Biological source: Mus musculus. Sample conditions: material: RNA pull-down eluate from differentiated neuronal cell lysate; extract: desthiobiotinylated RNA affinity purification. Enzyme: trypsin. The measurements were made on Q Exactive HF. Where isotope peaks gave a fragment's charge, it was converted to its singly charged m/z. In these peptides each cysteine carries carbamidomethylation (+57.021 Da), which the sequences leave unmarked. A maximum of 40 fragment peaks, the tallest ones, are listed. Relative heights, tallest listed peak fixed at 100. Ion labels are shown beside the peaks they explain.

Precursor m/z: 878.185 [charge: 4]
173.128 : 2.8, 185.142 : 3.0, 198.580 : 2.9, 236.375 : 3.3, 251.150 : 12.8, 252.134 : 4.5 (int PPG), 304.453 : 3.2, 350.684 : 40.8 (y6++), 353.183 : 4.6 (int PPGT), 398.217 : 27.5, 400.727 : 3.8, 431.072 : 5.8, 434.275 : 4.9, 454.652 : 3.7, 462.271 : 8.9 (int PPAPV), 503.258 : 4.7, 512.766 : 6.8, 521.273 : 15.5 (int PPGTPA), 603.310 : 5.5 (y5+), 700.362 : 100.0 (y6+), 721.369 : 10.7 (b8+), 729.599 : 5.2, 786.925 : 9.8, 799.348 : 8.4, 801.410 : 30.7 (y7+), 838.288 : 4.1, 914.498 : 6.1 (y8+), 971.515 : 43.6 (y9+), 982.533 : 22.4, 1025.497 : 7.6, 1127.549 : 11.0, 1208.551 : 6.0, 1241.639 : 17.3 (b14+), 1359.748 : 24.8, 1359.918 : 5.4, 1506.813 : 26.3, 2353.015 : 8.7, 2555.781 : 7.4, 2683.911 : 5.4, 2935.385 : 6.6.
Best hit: GAMPPAPVPPGTPAPPGPATM[Oxidation]M[Oxidation]PDGTLGLTPPTTER (low, 60%); else something unlisted (low, 40%)
Observed mass: 3508.711 Da